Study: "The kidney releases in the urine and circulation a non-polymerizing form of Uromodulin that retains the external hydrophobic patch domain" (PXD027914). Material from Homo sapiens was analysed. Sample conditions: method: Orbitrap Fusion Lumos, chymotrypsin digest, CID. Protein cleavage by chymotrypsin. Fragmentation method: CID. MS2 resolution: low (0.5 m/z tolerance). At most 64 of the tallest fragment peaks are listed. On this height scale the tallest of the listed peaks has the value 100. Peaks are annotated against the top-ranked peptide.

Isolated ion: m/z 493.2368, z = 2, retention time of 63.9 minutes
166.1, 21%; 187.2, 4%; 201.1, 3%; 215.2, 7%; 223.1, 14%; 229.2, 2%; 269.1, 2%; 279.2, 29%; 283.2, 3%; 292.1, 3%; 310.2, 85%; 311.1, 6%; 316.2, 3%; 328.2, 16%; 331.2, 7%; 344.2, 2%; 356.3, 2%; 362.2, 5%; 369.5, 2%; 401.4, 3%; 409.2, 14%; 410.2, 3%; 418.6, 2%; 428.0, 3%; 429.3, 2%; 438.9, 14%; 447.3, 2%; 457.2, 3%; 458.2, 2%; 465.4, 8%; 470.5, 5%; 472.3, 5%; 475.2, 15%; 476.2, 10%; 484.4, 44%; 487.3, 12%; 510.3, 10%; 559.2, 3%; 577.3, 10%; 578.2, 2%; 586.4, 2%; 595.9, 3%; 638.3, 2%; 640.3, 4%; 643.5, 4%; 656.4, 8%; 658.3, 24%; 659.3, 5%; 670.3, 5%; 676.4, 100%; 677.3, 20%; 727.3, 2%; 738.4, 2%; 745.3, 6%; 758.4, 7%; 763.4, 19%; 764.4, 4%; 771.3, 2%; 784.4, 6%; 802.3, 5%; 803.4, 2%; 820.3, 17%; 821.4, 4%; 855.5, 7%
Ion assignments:
  166.1 y1
  223.1 y2
  310.2 y3
  409.2 y4
  510.3 y5
  670.3 y6
  771.3 y7
  215.2 b2
  316.2 b3
  577.3 b5
  676.4 b6
  763.4 b7
  820.3 b8
  292.1 y3-18
  559.2 b5-18
  658.3 b6-18
  745.3 b7-18
  802.3 b8-18
  187.2 a2
  484.4 p-18(2+)
  410.2 y4 iso1
  578.2 b5 iso1
  659.3 b6-18 iso1
  677.3 b6 iso1
  764.4 b7 iso1
  821.4 b8 iso1
Possible sequences: {"TLTC[Carbamidomethyl]TVSGF": 0.99}
Modified residues: carbamidomethylation on C4 | Theoretical neutral mass: 984.4586 Da | Precursor error: +0.4 ppm | Matched intensity: 67% | Bonds covered: 7 of 8 | Organism: Homo sapiens | Precursor neutral mass: 984.459 Da | Order taken from the database: T1-L2